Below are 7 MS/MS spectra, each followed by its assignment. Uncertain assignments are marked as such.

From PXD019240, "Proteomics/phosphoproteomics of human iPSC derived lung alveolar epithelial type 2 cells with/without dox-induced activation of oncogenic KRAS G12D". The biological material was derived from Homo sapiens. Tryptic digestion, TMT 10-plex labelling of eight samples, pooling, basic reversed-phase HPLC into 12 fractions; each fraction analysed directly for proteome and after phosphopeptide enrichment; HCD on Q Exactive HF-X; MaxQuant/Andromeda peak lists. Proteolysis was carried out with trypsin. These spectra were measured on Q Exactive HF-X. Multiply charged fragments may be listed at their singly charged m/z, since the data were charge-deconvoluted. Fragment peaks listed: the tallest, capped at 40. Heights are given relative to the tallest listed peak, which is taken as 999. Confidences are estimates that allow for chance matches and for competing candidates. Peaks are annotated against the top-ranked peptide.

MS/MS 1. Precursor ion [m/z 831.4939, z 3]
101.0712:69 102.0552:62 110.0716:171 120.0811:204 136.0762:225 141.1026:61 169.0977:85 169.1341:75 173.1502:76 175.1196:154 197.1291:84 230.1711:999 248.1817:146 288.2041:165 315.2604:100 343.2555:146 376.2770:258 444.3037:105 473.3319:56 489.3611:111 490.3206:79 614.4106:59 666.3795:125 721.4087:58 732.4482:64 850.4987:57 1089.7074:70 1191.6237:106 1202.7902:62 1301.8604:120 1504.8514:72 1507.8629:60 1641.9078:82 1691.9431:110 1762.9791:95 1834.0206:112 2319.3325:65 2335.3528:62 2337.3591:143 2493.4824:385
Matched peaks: 376.28 [y1 +K(tmt)], 490.32 [y2 +N], 732.45 [y4 +EI], 1089.71 [y5 +K(tmt)], 1202.79 [y6 +I], 1301.86 [y7 +V], 343.26 [b1 +(tmt)-L], 444.30 [b2 +T], 721.41 [b4 +YN], 1191.62 [b8], 315.26 [a1], 101.07 [imm(Q)], 102.06 [imm(E)], 136.08 [imm(Y)], 230.17 [intact tag]
ID: (tmt)-LTYNQINDVIK(tmt)EINK(tmt) 0.99
Modifications: a TMT 6/10/11-plex tag on the N-terminus, a TMT 6/10/11-plex tag on K11 and a TMT 6/10/11-plex tag on K15 | Theoretical neutral mass: 2491.4619 Da | Measured neutral mass: 2491.460 Da

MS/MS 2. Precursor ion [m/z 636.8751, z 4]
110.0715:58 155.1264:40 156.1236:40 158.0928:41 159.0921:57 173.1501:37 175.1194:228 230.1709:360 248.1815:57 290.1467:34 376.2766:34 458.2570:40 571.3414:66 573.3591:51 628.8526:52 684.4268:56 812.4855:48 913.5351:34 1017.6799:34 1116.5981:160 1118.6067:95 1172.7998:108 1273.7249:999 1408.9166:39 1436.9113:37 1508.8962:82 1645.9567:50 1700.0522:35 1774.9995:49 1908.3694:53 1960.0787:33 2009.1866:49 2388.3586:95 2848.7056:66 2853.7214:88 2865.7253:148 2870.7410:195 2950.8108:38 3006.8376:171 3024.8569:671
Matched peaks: 175.12 [y1 +R], 290.15 [y2 +D], 1700.05 [b9], 158.09 [y1-NH3], 2009.19 [b12-H2O], 110.07 [imm(H)], 230.17 [intact tag]
ID: (tmt)-HSFDK(tmt)K(tmt)GVIVVEVEDR 0.60; or something else 0.40
Measured neutral mass: 2543.471 Da

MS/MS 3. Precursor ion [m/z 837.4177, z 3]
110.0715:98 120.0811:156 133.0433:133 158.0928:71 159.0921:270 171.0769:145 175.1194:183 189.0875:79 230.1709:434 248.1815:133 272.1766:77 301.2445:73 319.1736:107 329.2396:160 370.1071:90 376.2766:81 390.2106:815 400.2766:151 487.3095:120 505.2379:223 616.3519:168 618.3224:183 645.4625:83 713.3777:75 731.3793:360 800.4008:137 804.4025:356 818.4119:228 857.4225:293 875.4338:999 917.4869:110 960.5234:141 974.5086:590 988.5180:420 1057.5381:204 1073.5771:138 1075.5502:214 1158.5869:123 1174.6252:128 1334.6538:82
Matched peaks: 175.12 [y1 +R], 319.17 [y3 +GS], 390.21 [y4 +A], 505.24 [y5 +D], 618.32 [y6 +I], 804.40 [y7 +W], 917.49 [y8 +L], 974.51 [y9 +G], 1073.58 [y10 +V], 1174.63 [y11 +T], 1334.65 [y12 +C(cam)], 329.24 [b1 +(tmt)-V], 400.28 [b2 +A], 487.31 [b3 +S], 616.35 [b4 +E], 731.38 [b5 +D], 818.41 [b6 +S], 875.43 [b7 +G], 988.52 [b8 +L], 1075.55 [b9 +S], 158.09 [y1-NH3], 800.40 [b6-H2O], 857.42 [b7-H2O], 1057.54 [b9-H2O], 1158.59 [b10-H2O], 301.24 [a1], 960.52 [a8], 171.08 [int(ST-H2O)], 189.09 [int(ST)], 133.04 [imm(C(cam))], 159.09 [imm(W)], 230.17 [intact tag]
ID: (tmt)-VASEDSGLSTC(cam)TVGLWIDAGSR 0.99
Modifications: a TMT 6/10/11-plex tag on the N-terminus and carbamidomethylation on C11 | Theoretical neutral mass: 2509.2322 Da | Measured neutral mass: 2509.231 Da

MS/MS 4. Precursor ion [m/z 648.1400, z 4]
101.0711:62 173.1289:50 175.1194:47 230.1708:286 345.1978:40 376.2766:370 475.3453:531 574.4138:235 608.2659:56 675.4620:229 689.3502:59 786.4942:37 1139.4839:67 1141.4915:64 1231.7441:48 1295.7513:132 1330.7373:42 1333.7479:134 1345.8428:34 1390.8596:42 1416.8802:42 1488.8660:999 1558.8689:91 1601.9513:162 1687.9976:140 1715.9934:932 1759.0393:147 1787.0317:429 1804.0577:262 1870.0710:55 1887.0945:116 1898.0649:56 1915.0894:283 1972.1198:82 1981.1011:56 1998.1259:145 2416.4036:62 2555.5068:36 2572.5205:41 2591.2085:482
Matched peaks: 376.28 [y1 +K(tmt)], 475.35 [y2 +V], 574.41 [y3 +V], 675.46 [y4 +T], 1759.04 [y12], 345.20 [b1 +(tmt)-D], 1488.87 [b7], 1601.95 [b8 +L], 1715.99 [b9 +N], 1787.03 [b10 +A], 1915.09 [b11 +Q], 786.49 [y5-NH3], 1898.06 [b11-NH3], 1998.13 [b12-H2O], 1688.00 [a9], 1887.09 [a11], 101.07 [imm(Q)], 230.17 [intact tag]
ID: (tmt)-DEK(tmt)K(tmt)NADLNAQTVVK(tmt) 0.99
Modifications: a TMT 6/10/11-plex tag on the N-terminus, a TMT 6/10/11-plex tag on K3, a TMT 6/10/11-plex tag on K4 and a TMT 6/10/11-plex tag on K15 | Theoretical neutral mass: 2588.5309 Da | Measured neutral mass: 2588.531 Da

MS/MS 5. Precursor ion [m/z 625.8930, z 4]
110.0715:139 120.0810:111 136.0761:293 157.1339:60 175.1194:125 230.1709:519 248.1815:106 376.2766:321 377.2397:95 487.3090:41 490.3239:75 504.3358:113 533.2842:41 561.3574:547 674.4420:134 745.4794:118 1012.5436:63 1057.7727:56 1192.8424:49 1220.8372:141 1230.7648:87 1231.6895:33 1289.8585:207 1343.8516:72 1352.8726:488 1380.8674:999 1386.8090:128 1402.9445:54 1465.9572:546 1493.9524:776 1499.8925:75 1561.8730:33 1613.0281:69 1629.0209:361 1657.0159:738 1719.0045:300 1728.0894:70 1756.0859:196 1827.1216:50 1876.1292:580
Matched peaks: 376.28 [y1 +K(tmt)], 504.34 [y2 +Q], 561.36 [y3 +G], 674.44 [y4 +I], 745.48 [y5 +A], 1057.77 [b3 +(tmt)-K(tmt)K(tmt)L], 1220.84 [b4 +Y], 1380.87 [b5 +C(cam)], 1493.95 [b6 +I], 1657.02 [b7 +Y], 1756.09 [b8 +V], 1827.12 [b9 +A], 487.31 [y2-NH3], 1192.84 [a4], 1352.87 [a5], 1465.96 [a6], 1629.02 [a7], 1728.09 [a8], 136.08 [imm(Y)], 230.17 [intact tag]
ID: (tmt)-K(tmt)K(tmt)LYC(cam)IYVAIGQK(tmt) 0.99
Modifications: a TMT 6/10/11-plex tag on the N-terminus, a TMT 6/10/11-plex tag on K1, a TMT 6/10/11-plex tag on K2, carbamidomethylation on C5 and a TMT 6/10/11-plex tag on K13 | Theoretical neutral mass: 2499.5422 Da | Measured neutral mass: 2499.543 Da

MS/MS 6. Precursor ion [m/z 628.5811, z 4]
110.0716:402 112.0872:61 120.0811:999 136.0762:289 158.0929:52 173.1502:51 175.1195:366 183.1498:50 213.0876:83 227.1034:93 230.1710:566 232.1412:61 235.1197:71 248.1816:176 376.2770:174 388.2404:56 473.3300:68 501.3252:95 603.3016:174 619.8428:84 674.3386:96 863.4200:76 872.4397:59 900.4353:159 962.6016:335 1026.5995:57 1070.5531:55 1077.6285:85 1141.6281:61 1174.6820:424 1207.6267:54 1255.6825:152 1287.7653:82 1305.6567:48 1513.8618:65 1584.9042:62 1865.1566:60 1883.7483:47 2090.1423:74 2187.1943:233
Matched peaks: 175.12 [y1 +R], 1026.60 [y6], 1141.63 [y7 +D], 619.84 [y8²⁺ +P], 863.42 [b7], 158.09 [y1-NH3], 388.24 [y4-NH3²⁺], 962.60 [y6-CH4SO], 1077.63 [y7-CH4SO], 1174.68 [y8-CH4SO], 1287.77 [y9-CH4SO], 1513.86 [y11-CH4SO], 1584.90 [y12-CH4SO], 2090.14 [y16-CH4SO], 2187.19 [y17-CH4SO], 603.30 [int(PHRPD)], 674.34 [int(PHRPDA)], 110.07 [imm(H)], 112.09 [imm(R-NH3)], 120.08 [imm(F)], 230.17 [intact tag]
ID: (ac)-AFPHRPDAPELPDFSM(ox)LK(tmt)R 0.90
Modifications: acetylation on the N-terminus, oxidation on M16 and a TMT 6/10/11-plex tag on K18 | Theoretical neutral mass: 2510.2943 Da | Measured neutral mass: 2510.295 Da

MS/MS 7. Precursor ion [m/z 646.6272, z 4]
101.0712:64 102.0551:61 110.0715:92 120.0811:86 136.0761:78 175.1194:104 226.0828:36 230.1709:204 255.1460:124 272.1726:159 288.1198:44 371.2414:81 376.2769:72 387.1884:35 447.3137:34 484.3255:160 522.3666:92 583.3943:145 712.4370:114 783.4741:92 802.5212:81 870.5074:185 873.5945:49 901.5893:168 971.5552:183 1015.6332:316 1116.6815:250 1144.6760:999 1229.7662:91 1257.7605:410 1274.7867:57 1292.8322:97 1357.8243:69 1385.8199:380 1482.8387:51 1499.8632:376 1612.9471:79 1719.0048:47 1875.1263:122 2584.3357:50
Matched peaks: 175.12 [y1 +R], 272.17 [y2 +P], 371.24 [y3 +V], 484.33 [y4 +I], 583.39 [y5 +V], 712.44 [y6 +E], 783.47 [y7 +A], 870.51 [y8 +S], 971.56 [y9 +T], 802.52 [b4], 901.59 [b5 +V], 1015.63 [b6 +N], 1144.68 [b7 +E], 1257.76 [b8 +L], 1385.82 [b9 +Q], 1499.86 [b10 +N], 1612.95 [b11 +L], 255.15 [y2-NH3], 1482.84 [b10-NH3], 873.59 [a5], 1116.68 [a7], 1229.77 [a8], 1357.82 [a9], 288.12 [int(SAE)], 387.19 [int(SAEV)], 101.07 [imm(Q)], 102.06 [imm(E)], 230.17 [intact tag]
ID: (tmt)-GGK(tmt)TVNELQNLTSAEVIVPR 0.99
Modifications: a TMT 6/10/11-plex tag on the N-terminus and a TMT 6/10/11-plex tag on K3 | Theoretical neutral mass: 2582.4797 Da | Measured neutral mass: 2582.480 Da